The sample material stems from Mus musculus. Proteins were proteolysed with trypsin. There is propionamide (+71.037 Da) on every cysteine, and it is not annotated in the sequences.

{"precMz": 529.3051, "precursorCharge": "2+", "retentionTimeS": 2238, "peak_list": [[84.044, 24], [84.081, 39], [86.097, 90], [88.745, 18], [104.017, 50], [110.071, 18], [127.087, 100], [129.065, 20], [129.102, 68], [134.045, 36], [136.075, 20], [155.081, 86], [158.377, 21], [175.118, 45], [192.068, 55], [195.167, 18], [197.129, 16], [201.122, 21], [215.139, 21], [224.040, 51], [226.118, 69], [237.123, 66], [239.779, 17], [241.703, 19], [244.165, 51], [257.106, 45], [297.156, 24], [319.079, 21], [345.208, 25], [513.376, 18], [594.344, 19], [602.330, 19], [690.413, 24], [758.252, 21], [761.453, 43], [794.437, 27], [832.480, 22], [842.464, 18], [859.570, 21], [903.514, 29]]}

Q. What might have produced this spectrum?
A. GPAAAVFVTPK
ID confidence: secure

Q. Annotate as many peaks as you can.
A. 84.081 (immonium K-NH3); 127.087 (a2); 129.102 (y1-H2O); 155.081 (b2); 226.118 (b3); 244.165 (y2); 297.156 (b4); 345.208 (y3); 690.413 (y6); 761.453 (y7); 832.480 (y8); 903.514 (y9)

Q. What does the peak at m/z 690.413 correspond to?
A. m/z: 690.413 | Ion: y6 | Description: the last 6 residues (VFVTPK), charge 1+

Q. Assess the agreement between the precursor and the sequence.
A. That is an error of -1.1 ppm, since the calculated m/z is 529.3057.

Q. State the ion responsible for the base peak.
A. m/z 127.087 is assigned as a2, that is, the first 2 residues (GP), charge 1+, minus CO.

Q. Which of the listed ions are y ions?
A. y2, y3, y6, y7, y8 and y9.